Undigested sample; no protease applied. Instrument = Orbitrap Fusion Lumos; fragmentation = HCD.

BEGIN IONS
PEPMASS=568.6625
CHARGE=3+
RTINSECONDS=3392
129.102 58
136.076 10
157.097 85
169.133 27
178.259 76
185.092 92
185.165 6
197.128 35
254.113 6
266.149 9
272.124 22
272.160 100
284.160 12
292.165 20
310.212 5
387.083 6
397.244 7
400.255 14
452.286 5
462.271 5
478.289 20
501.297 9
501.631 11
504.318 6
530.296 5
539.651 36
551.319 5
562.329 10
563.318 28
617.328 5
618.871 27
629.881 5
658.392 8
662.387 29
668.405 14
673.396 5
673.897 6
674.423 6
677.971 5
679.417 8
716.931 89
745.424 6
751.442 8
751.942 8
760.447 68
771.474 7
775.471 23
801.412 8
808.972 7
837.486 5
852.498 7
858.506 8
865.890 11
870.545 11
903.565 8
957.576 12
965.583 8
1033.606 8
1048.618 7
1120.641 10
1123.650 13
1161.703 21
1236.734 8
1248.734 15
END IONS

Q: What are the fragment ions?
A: 136.076 (imm Y), 157.097 (a2), 169.133 (internal-PV-CO), 185.092 (b2), 197.128 (internal-PV), 254.113 (b3-H2O), 266.149 (internal-SPV-H2O), 272.124 (b3), 272.160 (y3), 284.160 (internal-SPV), 292.165 (internal-YK), 310.212 (internal-PVL), 397.244 (internal-SPVL), 400.255 (y4), 452.286 (y8++), 462.271 (internal-LGYK), 478.289 (y13+++), 504.318 (internal-YKIV), 530.296 (internal-PVLGY), 539.651 (y15+++), 551.319 (internal-PSPVLG), 562.329 (y10++), 563.318 (y5), 618.871 (y11++), 658.392 (internal-PVLGYK), 662.387 (y6), 668.405 (y12++), 716.931 (y13++), 751.442 (y14-H2O++), 751.942 (y14-H2O++ isotope), 760.447 (y14++), 775.471 (y7), 801.412 (b8), 808.972 (y15++), 903.565 (y8), 1123.650 (y10), 1236.734 (y11)

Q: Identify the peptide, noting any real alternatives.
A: SPSPVLGYKIVYKPVG (prob. 0.99)